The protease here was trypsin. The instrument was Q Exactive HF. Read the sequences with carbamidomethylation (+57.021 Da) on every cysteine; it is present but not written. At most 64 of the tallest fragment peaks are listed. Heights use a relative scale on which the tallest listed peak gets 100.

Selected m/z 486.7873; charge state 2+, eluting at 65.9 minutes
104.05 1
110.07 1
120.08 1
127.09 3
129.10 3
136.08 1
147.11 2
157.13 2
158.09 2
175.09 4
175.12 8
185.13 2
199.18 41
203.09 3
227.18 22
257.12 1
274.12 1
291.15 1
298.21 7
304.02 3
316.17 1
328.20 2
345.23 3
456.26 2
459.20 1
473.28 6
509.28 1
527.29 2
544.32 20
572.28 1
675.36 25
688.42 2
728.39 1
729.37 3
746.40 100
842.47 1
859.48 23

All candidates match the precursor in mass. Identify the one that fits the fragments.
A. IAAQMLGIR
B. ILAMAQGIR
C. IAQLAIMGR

Answer: B

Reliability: 99%
Identified fragments:
y1	175.12
y3	345.23
y4	473.28
y5	544.32
y6	675.36
y7	746.40
y8	859.48
b2	227.18
b3	298.21
y1-NH3	158.09
y3-NH3	328.20
y5-NH3	527.29
y7-NH3	729.37
a2	199.18
internal LA-CO	157.13
internal AM-CO	175.09
internal LA	185.13
internal AM	203.09
internal AQG	257.12
internal AMA	274.12
internal LAM	316.17
M immonium	104.05